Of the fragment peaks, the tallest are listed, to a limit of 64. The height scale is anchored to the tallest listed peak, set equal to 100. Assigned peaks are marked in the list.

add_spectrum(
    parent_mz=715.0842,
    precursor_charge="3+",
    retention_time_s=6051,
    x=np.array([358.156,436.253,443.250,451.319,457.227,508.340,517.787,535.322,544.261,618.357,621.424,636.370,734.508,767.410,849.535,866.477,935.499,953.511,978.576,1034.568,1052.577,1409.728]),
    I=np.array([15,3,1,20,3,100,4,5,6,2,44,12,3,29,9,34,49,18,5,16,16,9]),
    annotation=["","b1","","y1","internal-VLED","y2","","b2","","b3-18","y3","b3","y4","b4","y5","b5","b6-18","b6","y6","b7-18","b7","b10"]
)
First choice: (+304.21)-MVTMVSVLEDLIGK(+304.21) (prob. 0.99)
Chemical formula: C83[13C]14H169N17[15N]4O27S2
Calculated monoisotopic mass: 2142.2289 Da
Error: +0.9 ppm
Share of listed intensity explained: 94%
Bond coverage: 13 of 13
Protein match: CDK5 regulatory subunit-associated protein 3 (CDK5RAP3, Q96JB5)
Species: Homo sapiens
Measured neutral mass: 2142.231 Da
Residues whose order the peaks leave open: none

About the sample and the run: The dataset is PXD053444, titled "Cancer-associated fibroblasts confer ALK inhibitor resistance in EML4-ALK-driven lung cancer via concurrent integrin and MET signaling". The biological source of the sample is Homo sapiens. Enzyme: trypsin. Measurements were performed with Q Exactive as the instrument.